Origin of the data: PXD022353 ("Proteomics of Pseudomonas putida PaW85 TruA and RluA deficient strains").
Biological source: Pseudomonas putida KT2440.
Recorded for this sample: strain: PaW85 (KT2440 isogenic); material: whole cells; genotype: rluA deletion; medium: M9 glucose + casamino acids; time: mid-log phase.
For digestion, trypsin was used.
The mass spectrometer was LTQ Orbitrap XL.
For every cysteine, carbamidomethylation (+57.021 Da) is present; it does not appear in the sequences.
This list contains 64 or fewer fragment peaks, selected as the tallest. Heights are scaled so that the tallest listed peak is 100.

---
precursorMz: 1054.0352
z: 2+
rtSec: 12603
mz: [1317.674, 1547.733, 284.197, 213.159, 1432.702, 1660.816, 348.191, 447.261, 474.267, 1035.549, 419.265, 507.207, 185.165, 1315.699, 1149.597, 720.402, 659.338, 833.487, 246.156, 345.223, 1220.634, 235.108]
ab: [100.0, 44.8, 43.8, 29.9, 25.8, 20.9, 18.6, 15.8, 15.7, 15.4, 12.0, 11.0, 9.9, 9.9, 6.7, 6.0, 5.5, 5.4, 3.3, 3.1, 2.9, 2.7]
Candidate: VLAYLDDPANSDLFVEVAR
ID confidence: very strong
Calculated monoisotopic mass: 2106.0633 Da
Intensity explained: 98%
Bonds covered: 14 of 18
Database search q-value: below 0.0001
Protein: Lipoprotein (PP_1498, Q88MS1)
Taxon: Pseudomonas putida
Observed mass: 2106.056 Da
Fragment matches: 185.165: a2, 213.159: b2, 235.108: AY internal, 246.156: y2, 284.197: b3, 345.223: y3, 348.191: LAY internal, 419.265: a4, 447.261: b4, 474.267: y4, 507.207: YLDD internal, 659.338: y12++, 720.402: y6, 833.487: y7, 1035.549: y9, 1149.597: y10, 1220.634: y11, 1317.674: y12, 1432.702: y13, 1547.733: y14, 1660.816: y15